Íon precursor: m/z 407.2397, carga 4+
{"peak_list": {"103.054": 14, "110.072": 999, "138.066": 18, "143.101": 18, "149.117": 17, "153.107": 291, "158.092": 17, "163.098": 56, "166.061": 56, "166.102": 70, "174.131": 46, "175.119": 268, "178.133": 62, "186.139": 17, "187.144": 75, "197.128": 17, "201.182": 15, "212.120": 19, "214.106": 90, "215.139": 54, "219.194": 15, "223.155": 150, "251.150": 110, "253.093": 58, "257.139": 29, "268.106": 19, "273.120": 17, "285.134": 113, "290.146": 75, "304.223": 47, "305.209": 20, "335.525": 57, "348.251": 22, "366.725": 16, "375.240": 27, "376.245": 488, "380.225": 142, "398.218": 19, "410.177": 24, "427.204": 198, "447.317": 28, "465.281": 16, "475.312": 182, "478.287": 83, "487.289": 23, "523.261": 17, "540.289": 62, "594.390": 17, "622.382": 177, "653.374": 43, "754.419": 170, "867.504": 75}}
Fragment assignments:
H immonium 110.072
y1-NH3 158.092
y1 175.119
internal IT-CO 187.144
internal IT-H2O 197.128
y3²⁺ 214.106
internal IT 215.139
internal HI-CO 223.155
internal HI 251.150
internal HD 253.093
internal FH-CO 257.139
y2-NH3 273.120
internal FH 285.134
y2 290.146
y8³⁺ 335.525
a1 348.251
b1 376.245
b4²⁺ 380.225
internal FHI 398.218
y3-NH3 410.177
y3 427.204
a2 447.317
internal HITL 465.281
b2 475.312
b6-H2O²⁺ 478.287
b6²⁺ 487.289
y4-NH3 523.261
y4 540.289
a3 594.390
b3 622.382
y5 653.374
y6 754.419
y7 867.504
Suggested sequence: [+304.2054]-AVFHITLLHDR (prob. 0.99)
Modifications: an iTRAQ 8-plex tag on the N-terminus
Calculated mass: 1624.9356 Da
Precursor error: -3.6 ppm
Explained intensity: 82%
Bonds covered: 10 of 10
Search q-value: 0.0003
Protein match: Aminopeptidase (G8FZR0)
Precursor neutral mass: 1624.930 Da
Order not shown by the fragments: none

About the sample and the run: Proteins were digested with trypsin. MS instrument: Q Exactive.